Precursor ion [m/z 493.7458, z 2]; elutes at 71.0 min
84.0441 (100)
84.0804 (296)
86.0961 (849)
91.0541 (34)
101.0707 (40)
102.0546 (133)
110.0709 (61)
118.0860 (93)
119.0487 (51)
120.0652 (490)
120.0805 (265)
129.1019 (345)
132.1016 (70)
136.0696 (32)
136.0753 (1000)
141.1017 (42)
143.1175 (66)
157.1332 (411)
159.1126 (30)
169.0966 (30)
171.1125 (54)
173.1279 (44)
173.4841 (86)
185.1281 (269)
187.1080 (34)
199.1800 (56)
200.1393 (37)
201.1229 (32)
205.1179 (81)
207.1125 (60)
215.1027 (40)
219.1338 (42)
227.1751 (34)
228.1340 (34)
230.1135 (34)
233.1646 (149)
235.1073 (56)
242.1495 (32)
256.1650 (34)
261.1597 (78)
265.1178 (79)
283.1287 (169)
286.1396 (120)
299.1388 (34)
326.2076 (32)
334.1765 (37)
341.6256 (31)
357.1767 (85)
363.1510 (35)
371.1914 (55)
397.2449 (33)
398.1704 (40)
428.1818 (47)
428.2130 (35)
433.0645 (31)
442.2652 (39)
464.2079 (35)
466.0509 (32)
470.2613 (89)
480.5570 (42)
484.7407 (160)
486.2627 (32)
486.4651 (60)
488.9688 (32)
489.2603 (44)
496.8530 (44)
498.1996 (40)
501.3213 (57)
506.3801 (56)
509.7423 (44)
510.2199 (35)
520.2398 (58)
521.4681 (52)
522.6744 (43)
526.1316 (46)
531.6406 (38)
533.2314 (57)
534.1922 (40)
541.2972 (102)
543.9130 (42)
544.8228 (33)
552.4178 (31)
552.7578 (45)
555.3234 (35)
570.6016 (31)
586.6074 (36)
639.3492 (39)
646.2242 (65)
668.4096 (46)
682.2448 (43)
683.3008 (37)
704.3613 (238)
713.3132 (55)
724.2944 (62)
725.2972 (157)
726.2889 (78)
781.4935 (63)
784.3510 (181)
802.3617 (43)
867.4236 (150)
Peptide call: ALADVAYYT
Estimated probability: 0.99
PTMs: none | Elemental formula: C46H67N9O15 | Share of listed intensity explained: 55% | Bond coverage: 7 of 8 | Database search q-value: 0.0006 | Order not fixed by the main ion series: A1-L2
Marked peaks: imm. Y = 136.0753, imm. L/I = 86.0961, y1 = 120.0652, a2 = 157.1332, b2 = 185.1281, b7 = 704.3613, y7-H2O = 784.3510, y2 = 283.1287, parent-H2O++ = 484.7407, b8 = 867.4236, y1-H2O = 102.0546, int. ADV = 286.1396, b6 = 541.2972, b5 = 470.2613, int. ADVA = 357.1767, y2-H2O = 265.1178, int. VA-CO = 143.1175, int. AY-CO = 207.1125, int. AY = 235.1073, b4 = 371.1914, y6-H2O = 713.3132, int. VA = 171.1125, y3-H2O = 428.1818, y7 = 802.3617, int. DV = 215.1027, int. AYY = 398.1704, a5 = 442.2652, int. VAY = 334.1765, int. DV-CO = 187.1080, b3 = 256.1650

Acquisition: Source species: Homo sapiens. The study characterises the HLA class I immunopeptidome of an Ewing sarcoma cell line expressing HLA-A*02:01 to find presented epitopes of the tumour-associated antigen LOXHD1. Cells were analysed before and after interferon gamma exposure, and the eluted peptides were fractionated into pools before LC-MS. Measurement was carried out with no protease digestion. Acquisition details: instrument Orbitrap Fusion, fragmentation HCD.